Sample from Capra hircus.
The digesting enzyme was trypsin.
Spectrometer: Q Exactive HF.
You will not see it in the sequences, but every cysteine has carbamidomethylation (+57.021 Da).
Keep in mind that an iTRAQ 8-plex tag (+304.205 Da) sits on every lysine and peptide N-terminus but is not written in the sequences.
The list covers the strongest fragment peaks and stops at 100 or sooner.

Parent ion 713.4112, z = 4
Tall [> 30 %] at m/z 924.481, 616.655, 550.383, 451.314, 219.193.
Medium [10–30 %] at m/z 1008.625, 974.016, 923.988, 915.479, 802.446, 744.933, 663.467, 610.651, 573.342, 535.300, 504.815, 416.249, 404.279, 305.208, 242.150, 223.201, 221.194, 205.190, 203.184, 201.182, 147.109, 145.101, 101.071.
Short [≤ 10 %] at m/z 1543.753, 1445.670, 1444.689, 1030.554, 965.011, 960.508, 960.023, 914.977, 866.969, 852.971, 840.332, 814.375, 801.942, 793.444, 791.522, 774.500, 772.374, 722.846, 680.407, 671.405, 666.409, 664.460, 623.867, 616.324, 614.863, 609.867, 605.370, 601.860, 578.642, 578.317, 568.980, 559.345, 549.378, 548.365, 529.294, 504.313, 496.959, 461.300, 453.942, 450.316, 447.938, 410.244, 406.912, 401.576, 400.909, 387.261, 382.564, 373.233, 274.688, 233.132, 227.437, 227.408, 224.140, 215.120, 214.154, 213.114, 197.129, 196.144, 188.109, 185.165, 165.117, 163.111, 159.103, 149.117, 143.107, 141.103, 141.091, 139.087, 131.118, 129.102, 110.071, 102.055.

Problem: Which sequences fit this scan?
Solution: VGKDHTLEDEDVIQIVK (confident)

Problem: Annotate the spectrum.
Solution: 451.314: y1, 550.383: y2, 663.467: y3, 791.522: y4, 404.279: b1, 461.300: b2, 1008.625: b4, 504.815: b4(2+), 573.342: b5(2+), 382.564: b5(3+), 623.867: b6(2+), 416.249: b6(3+), 680.407: b7(2+), 453.942: b7(3+), 744.933: b8(2+), 496.959: b8(3+), 802.446: b9(2+), 535.300: b9(3+), 866.969: b10(2+), 578.317: b10(3+), 924.481: b11(2+), 616.655: b11(3+), 974.016: b12(2+), 1030.554: b13(2+), 774.500: y4-NH3, 614.863: b6-H2O(2+), 671.405: b7-H2O(2+), 793.444: b9-H2O(2+), 915.479: b11-H2O(2+), 965.011: b12-H2O(2+), 214.154: int(IQ-CO), 242.150: int(IQ), 101.071: Imm-Q, 102.055: Imm-E, 110.071: Imm-H

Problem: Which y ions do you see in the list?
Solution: y1, y2, y3 and y4.

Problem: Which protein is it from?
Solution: Developmentally-regulated GTP-binding protein 1 (A0A8C2S545), residues 336 to 352 (not unique: other genes encoding it, 2).

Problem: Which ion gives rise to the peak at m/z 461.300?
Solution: At m/z 461.300 the ion is b2, which denotes the first 2 residues (VG), charge 1+.

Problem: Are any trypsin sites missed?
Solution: 1 missed, following K3.